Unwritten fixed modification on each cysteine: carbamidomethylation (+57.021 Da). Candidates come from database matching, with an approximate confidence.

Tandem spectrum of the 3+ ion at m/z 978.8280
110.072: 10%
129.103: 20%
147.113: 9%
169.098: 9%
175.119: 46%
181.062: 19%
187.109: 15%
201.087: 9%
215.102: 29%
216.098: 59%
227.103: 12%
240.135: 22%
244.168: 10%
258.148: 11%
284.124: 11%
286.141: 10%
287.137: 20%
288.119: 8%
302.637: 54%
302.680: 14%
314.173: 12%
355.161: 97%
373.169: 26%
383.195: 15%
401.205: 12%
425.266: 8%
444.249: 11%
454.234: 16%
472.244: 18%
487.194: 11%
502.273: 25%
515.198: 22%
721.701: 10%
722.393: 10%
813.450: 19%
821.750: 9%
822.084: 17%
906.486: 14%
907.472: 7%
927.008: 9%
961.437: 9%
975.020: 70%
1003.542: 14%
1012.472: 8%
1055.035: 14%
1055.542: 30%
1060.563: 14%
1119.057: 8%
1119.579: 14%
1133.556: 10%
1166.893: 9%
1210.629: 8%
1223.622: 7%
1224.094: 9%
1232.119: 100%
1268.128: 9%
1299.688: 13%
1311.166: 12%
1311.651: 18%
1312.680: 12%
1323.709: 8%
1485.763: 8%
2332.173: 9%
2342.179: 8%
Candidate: VDVSAPEQCPPEGRLPAAGPPSPAEHLR
How sure: firm, 99%
Elemental formula: C126H200N38O41S | Calculated mass: 2933.4454 Da | Precursor error: +5.7 ppm | Intensity explained: 62% | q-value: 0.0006 | Protein match: L-ascorbate peroxidase (LOC100826086, I1ITX3) | Position in protein: 156-183 | Taxon: Brachypodium distachyon | Observed mass: 2933.462 Da
Peak identities: y1 at 175.119 | y3 at 425.266 | y6 at 722.393 | y8 at 906.486 | y9 at 1003.542 | y9 2+ at 502.273 | y10 at 1060.563 | y13 at 1299.688 | y16 2+ at 813.450 | y19 2+ at 975.020 | y20 2+ at 1055.035 | y21 2+ at 1119.057 | y23 2+ at 1232.119 | y25 2+ at 1311.166 | b2 at 215.102 | b3 at 314.173 | b4 at 401.205 | b5 at 472.244 | y23-NH3 2+ at 1223.622 | b4-H2O at 383.195 | b5-H2O at 454.234 | a2 at 187.109 | a5 at 444.249 | internal AP at 169.098 | internal AE at 201.087 | internal PE at 227.103 | internal PAA at 240.135 | internal VSA at 258.148 | internal PEG at 284.124 | internal PEQ at 355.161 | internal PEQC at 515.198 | immonium H at 110.072 | y20 2+ iso1 at 1055.542

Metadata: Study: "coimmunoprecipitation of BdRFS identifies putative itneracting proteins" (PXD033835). Species: Brachypodium distachyon. The digest was prepared with trypsin. MS2 spectra: HCD, acquired on Q Exactive HF.